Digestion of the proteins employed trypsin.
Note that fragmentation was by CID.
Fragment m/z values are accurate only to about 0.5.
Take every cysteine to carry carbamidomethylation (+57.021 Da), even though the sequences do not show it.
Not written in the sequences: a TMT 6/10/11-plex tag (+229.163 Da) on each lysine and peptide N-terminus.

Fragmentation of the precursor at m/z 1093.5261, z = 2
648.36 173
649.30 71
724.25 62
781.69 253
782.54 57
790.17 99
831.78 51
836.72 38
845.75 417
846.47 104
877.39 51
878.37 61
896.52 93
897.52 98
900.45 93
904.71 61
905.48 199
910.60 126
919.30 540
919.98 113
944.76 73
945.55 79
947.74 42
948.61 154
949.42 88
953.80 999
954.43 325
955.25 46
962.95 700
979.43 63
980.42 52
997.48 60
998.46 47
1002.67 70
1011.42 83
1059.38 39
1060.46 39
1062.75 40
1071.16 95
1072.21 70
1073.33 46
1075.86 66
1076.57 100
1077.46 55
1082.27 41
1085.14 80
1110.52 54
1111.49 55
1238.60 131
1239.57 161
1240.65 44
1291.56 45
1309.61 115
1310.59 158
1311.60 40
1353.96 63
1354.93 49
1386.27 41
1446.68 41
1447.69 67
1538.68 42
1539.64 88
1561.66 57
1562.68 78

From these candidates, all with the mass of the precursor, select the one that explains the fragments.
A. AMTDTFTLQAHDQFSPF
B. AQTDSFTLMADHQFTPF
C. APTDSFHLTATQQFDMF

Best fit: A

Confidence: 99%
Annotated peaks: 877.39 y7; 948.61 y8; 1076.57 y9; 1538.68 y13; 648.36 b4; 896.52 b6; 997.48 b7; 1110.52 b8; 1238.60 b9; 1309.61 b10; 1446.68 b11; 1561.66 b12; 781.69 b12(2+); 845.75 b13(2+); 919.30 b14(2+); 962.95 b15(2+); 979.43 b7-H2O; 649.30 b4 13C; 949.42 y8 13C; 998.46 b7 13C; 1077.46 y9 13C